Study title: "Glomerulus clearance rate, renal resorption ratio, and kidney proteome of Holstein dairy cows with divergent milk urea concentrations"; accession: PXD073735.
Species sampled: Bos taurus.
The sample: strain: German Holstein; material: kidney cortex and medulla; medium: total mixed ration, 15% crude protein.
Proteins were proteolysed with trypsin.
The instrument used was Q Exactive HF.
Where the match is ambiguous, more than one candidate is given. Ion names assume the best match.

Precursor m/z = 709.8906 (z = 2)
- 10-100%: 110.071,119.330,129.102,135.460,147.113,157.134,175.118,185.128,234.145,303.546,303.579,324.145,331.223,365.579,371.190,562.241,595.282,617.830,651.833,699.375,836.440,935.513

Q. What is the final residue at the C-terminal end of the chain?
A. Lysine [K].

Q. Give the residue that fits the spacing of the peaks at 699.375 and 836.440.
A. The two peaks differ by 137.065; this matches histidine (H), residue mass 137.059.

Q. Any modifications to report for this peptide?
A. No, none to report.

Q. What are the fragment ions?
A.
- 147.113: y1
- 234.145: y2
- 699.375: y6
- 836.440: y7
- 935.513: y8
- 617.830: y11^2
- 185.128: b2
- 371.190: b4
- 129.102: y1-H2O
- 157.134: a2
- 110.071: imm H

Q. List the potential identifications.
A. ALADLVHSHLQSK (99%)

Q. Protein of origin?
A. Ferrochelatase, mitochondrial (FECH, P22600), residues 373 to 385.

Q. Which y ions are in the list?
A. y1, y2, y6, y7, y8 and y11.

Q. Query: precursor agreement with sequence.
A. Error -0.8 ppm vs. calculated m/z 709.8912.